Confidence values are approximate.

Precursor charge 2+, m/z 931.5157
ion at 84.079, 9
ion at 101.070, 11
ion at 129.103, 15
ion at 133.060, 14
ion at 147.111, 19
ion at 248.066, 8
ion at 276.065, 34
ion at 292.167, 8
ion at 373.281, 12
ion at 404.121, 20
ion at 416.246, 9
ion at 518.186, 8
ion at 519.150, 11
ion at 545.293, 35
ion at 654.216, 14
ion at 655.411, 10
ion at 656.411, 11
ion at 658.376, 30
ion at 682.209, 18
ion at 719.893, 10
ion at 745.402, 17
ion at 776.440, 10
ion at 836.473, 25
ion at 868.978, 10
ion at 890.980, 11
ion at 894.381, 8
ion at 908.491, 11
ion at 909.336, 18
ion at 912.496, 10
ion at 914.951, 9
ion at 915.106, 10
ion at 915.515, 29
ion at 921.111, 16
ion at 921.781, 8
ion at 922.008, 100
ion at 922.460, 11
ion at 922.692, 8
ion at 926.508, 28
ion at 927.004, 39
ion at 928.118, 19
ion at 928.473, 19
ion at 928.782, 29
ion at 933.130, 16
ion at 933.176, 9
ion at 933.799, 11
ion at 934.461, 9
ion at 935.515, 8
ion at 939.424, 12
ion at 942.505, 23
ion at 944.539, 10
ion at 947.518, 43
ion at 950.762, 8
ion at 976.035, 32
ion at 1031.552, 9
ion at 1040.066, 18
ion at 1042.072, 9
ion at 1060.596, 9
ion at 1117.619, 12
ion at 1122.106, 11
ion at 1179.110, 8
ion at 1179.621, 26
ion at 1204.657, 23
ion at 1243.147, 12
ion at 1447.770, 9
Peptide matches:
#1 SSKLEISGLPENAYLLK [firm, 99%]
Modifications: none | Chemical formula: C84H140N20O27 | Matched intensity: 24% | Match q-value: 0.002 | Specificity: one end was not made by the enzyme
Ion assignments: 129.103 [y1-H2O] | 147.111 [y1] | 373.281 [y3] | 416.246 [b4] | 545.293 [b5] | 658.376 [b6] | 745.402 [b7] | 915.515 [b9] | 947.518 [y8] | 1060.596 [y9] | 1117.619 [y10] | 1204.657 [y11]

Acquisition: Proteolysis: trypsin. Dissociation method: CID.